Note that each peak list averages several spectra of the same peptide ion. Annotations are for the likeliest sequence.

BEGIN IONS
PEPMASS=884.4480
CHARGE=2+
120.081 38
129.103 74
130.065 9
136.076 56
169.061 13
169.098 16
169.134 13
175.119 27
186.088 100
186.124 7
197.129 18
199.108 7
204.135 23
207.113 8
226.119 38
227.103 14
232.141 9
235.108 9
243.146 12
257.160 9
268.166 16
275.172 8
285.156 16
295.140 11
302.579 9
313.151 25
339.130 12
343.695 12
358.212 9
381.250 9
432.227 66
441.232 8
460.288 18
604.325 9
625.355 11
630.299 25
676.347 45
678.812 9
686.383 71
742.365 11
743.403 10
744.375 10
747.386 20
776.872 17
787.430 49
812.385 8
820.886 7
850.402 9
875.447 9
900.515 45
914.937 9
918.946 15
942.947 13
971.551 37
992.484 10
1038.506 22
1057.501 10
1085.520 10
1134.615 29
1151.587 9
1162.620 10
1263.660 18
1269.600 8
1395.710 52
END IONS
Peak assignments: 129.10 (y1-H2O), 432.23 (y4), 136.08 (Imm-Y), 1395.71 (y12), 676.35 (y6), 120.08 (Imm-F), 204.14 (y2), 1038.51 (y9), 747.39 (y7), 358.21 (internal PFI), 1151.59 (y10), 875.45 (y8), 186.12 (y2-H2O)
Possible sequences:
* SNK(+43.01)PFIYQAPFPMGK (90%)
* (+43.01)-SNKPFIYQAPFPMGK (5%)
PTMs: carbamylation on K3
Formula: C83H122N20O21S
Monoisotopic mass: 1766.8814 Da
Intensity explained: 32%
Bond coverage: 8 of 14
Organism: Escherichia coli

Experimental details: Biological source: Escherichia coli. The experiment used HCD for fragmentation.